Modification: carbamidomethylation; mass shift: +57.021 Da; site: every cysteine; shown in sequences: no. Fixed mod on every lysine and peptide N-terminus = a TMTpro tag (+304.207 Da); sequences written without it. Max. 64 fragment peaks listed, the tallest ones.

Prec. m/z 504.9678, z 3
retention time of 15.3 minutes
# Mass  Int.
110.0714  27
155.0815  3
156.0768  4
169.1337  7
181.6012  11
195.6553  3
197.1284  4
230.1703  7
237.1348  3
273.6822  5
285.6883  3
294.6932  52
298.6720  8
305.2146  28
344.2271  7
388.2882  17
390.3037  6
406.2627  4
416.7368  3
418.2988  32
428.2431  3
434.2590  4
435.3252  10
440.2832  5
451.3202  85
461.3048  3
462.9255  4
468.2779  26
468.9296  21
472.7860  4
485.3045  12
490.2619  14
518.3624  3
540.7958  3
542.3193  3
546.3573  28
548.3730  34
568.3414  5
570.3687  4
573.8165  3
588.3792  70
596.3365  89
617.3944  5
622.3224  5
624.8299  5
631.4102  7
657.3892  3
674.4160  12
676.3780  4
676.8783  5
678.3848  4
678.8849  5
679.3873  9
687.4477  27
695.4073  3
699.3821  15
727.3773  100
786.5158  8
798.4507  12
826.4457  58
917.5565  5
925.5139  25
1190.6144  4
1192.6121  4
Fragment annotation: 110.0714 (immonium H) | 237.1348 (internal-VH) | 294.6932 (y2^2+) | 305.2146 (whole tag) | 344.2271 (y3^2+) | 440.2832 (a1) | 451.3202 (y1) | 468.2779 (b1) | 568.3414 (a2) | 570.3687 (y2-18) | 588.3792 (y2) | 596.3365 (b2) | 687.4477 (y3) | 699.3821 (a3) | 727.3773 (b3) | 786.5158 (y4) | 798.4507 (a4) | 826.4457 (b4) | 917.5565 (y5) | 925.5139 (b5)
Possible peptides:
* YQMVVHK (99%)
Mods: only the fixed ones | Theoretical neutral mass: 1511.8780 Da | Precursor mass error: +2.4 ppm | Explained intensity: 66% | Bond coverage: 6 of 6 | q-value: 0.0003 | Protein: Arginyl-tRNA--protein transferase 1 (Ate1, Q9Z2A5) | Position in protein: 296-302 | Measured neutral mass: 1511.882 Da | Order not fixed by the main ion series: none

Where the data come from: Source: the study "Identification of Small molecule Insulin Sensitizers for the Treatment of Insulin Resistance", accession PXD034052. The sample was prepared from Mus musculus. The protease here was trypsin. Peptides were fragmented with HCD and the spectra were recorded on Orbitrap Eclipse.